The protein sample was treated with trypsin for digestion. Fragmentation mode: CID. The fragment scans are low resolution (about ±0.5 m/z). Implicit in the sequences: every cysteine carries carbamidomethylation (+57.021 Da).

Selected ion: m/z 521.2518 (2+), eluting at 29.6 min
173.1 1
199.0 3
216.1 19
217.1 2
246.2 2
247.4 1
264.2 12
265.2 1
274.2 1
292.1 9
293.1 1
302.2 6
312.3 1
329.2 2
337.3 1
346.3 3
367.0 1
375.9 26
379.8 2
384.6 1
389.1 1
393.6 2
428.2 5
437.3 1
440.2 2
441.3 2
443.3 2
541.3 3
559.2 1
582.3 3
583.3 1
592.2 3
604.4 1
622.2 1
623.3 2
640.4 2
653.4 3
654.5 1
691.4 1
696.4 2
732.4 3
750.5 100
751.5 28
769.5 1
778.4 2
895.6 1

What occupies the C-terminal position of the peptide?
Lysine, K.

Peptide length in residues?
Residue count: 10.

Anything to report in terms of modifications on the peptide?
No modifications to list.

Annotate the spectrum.
346.3: y4
582.3: y6
653.4: y7
750.5: y8
375.9: y8++
441.3: y9++
292.1: b2
329.2: y4-NH3
732.4: y8-H2O
541.3: b5-H2O
264.2: a2
583.3: y6 isotope
654.5: y7 isotope
751.5: y8 isotope

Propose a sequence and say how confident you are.
CMPAVHGAAK
Reliability: very high, 99%
Could also be: none found

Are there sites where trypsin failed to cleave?
It has none.

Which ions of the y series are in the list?
y4, y6, y7, y8 and y9.